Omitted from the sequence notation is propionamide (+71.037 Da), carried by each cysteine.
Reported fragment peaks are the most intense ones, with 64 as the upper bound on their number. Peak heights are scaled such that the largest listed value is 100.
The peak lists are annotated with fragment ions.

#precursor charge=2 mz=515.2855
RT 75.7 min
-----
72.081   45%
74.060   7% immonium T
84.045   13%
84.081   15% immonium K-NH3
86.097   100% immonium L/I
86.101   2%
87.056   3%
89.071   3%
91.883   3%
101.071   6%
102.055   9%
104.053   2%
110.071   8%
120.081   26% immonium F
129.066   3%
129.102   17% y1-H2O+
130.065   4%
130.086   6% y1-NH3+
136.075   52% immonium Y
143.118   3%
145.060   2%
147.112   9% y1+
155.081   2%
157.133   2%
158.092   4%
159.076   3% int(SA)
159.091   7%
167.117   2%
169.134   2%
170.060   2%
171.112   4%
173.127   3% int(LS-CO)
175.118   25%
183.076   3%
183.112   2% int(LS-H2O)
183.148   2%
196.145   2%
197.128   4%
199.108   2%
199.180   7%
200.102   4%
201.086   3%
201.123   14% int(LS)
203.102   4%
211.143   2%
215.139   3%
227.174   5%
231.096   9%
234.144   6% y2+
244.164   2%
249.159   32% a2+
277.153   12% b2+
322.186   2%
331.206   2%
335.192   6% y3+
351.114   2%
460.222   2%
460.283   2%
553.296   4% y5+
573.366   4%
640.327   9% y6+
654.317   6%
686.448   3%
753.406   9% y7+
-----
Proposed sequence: LYLSAFTSK [80%]
Observed mass: 1028.556 Da

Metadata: This one is from Homo sapiens. The sample: material: brain tissue, Brodmann area 39; extract: sarkosyl-insoluble fraction; clinical group: progressive supranuclear palsy. The enzyme used for digestion was trypsin. Spectra were recorded on Q Exactive HF using HCD fragmentation.